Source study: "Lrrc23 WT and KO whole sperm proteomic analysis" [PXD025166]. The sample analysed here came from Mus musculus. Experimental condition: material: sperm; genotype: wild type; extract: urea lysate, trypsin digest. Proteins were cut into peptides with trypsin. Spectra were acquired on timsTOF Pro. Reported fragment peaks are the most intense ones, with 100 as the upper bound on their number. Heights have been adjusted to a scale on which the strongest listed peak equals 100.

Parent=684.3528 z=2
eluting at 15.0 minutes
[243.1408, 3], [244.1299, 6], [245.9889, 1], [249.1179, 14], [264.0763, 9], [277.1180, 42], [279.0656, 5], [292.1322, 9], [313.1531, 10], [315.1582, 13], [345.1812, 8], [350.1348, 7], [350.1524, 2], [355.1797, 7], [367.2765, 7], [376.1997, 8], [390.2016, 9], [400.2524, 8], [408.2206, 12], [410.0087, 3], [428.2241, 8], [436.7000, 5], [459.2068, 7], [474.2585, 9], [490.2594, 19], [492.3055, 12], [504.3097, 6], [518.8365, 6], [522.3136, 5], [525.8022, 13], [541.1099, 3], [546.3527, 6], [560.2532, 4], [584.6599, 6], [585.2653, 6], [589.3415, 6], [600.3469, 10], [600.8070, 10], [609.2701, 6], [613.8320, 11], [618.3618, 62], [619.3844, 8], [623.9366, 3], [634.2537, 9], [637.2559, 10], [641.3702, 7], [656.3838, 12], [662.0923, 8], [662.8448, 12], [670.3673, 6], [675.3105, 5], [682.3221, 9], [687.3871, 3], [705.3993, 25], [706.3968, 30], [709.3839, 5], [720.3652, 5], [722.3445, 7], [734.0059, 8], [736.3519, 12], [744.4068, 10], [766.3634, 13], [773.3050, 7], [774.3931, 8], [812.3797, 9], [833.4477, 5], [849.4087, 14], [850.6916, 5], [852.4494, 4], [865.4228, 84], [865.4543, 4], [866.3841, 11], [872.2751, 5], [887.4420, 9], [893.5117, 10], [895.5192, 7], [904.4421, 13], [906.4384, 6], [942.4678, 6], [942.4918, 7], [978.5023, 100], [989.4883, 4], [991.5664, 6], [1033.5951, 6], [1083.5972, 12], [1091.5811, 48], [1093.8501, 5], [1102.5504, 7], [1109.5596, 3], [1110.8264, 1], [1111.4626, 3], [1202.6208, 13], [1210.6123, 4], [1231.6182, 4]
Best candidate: FELLC(cam)SPLFNK, 99%
Formula: C64H98N14O17S; Precursor mass error: -3.3 ppm; Bond coverage: 6 of 10; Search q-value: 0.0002; Protein match: Heat shock 70 kDa protein 14 (Hspa14, Q99M31); Measured neutral mass: 1366.691 Da; Order taken from the database: F1-E2, P7-L8, F9-K11
Labelled peaks: y3 at 408.22; y5 at 618.36; y6 at 705.40; y7 at 865.42; y8 at 978.50; y9 at 1091.58; b2 at 277.12; b3 at 390.20; y2-NH3 at 244.13; y6-H2O at 687.39; y10-H2O at 1202.62; b8-H2O at 942.47